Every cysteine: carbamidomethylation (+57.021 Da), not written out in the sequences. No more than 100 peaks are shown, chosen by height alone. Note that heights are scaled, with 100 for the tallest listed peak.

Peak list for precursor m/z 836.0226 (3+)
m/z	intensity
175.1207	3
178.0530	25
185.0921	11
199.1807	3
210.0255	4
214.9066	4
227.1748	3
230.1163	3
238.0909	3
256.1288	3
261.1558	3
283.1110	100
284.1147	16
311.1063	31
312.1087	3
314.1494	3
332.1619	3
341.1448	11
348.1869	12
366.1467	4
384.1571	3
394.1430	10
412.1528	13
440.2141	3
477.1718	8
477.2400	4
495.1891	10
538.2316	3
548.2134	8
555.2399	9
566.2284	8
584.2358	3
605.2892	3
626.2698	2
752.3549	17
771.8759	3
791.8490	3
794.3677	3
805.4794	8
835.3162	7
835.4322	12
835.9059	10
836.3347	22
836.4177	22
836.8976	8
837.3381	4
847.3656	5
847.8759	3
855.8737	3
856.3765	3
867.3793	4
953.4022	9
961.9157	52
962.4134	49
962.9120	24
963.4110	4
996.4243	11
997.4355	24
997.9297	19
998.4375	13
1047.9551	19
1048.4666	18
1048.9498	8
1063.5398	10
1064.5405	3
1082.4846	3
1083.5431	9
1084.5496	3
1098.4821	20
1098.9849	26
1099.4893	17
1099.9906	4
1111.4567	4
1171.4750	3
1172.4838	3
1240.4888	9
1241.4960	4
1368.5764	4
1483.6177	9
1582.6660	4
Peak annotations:
y4-H2O 2+ 230.1163
y2 261.1558
a2 283.1110
a2 13C 284.1147
b2 311.1063
b2 13C 312.1087
int(PDQ) 341.1448
y3 348.1869
a3 384.1571
b3-H2O 394.1430
b3 412.1528
int(PDQV) 440.2141
b4-H2O 495.1891
int(PDQVD) 555.2399
b5-H2O 566.2284
b5 584.2358
y5 605.2892
y6 752.3549
y13 2+ 791.8490
y14-NH3 2+ 847.3656
y14 2+ 855.8737
y14 2+ 13C 856.3765
y7 867.3793
y16-NH3 2+ 953.4022
y16 2+ 961.9157
y16 2+ 13C 962.4134
y16 2+ 13C2 962.9120
y16 2+ 13C3 963.4110
y8 996.4243
y17 2+ 997.4355
y17 2+ 13C 997.9297
y17 2+ 13C2 998.4375
y18 2+ 1047.9551
y19 2+ 1098.4821
y19 2+ 13C 1098.9849
y19 2+ 13C2 1099.4893
y19 2+ 13C3 1099.9906
y9 1111.4567
b20-H2O 2+ 1171.4750
y10 1240.4888
y10 13C 1241.4960
y11 1368.5764
y12 1483.6177
y13 1582.6660
Ranked matches:
- M(diox)FTTAPDQVDKEDEDFQESNK (0.85)
Molecular formula: C104H156N26O44S; Calculated monoisotopic mass: 2505.0489 Da; Matched intensity: 70%; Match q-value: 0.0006; From protein: Ceruloplasmin (CP, P00450); Location: 599-619; Measured neutral mass: 2505.046 Da; Residues whose order the peaks leave open: M1-F2, P6-D7, Q17-E18, N20-K21

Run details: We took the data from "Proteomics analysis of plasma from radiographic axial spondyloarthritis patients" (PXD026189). The sample under study is from Homo sapiens. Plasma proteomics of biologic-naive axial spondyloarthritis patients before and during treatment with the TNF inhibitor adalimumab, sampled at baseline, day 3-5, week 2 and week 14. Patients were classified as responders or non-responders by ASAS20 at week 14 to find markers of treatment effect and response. The sample: material: depleted plasma; treatment: adalimumab; clinical group: axial spondyloarthritis, non-responder. Protein digestion was performed with trypsin. These spectra were measured on Q Exactive HF.